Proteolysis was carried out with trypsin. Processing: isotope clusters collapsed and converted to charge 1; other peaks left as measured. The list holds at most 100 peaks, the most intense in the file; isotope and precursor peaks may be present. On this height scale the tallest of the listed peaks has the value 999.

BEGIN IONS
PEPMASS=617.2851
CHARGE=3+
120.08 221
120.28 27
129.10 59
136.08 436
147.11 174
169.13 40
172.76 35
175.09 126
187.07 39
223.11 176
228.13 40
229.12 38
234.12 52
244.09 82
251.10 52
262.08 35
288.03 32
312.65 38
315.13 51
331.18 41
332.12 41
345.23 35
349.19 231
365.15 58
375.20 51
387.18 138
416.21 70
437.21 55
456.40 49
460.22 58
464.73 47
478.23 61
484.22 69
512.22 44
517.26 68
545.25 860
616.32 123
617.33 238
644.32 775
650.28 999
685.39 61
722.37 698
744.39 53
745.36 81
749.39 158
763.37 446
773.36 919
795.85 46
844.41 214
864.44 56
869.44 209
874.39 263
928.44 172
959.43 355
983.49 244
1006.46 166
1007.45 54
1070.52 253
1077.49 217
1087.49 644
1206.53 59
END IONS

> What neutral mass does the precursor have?
That works out to 1848.833 Da: (m/z − 1.00728) × 3.

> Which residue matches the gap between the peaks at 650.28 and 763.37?
The gap equals 113.09 and corresponds to leucine or isoleucine (L/I), which has a residue mass of 113.08.

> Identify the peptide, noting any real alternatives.
RMGAEVEADQLGDEW[Oxidation]K 0.90

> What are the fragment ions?
y1+ (147.11), y2+ (349.19), y3+ (478.23), y5+ (650.28), y6+ (763.37), y8+ (1006.46), y9+ (1077.49), y10+ (1206.53), b4+ (416.21), b5+ (545.25), b6+ (644.32), b7+ (773.36), b7++ (387.18), b8+ (844.41), b9+ (959.43), b10+ (1087.49), y1-H2O+ (129.10), y2-H2O+ (331.18), y3-H2O+ (460.22), y6-H2O+ (745.36), y7-NH3+ (874.39), y7-H2O++ (437.21), a5+ (517.26), internal-EV (229.12), internal-DQ (244.09), internal-ADQ (315.13), internal-EW[Oxidation] (332.12)

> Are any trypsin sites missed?
1 found, after R1.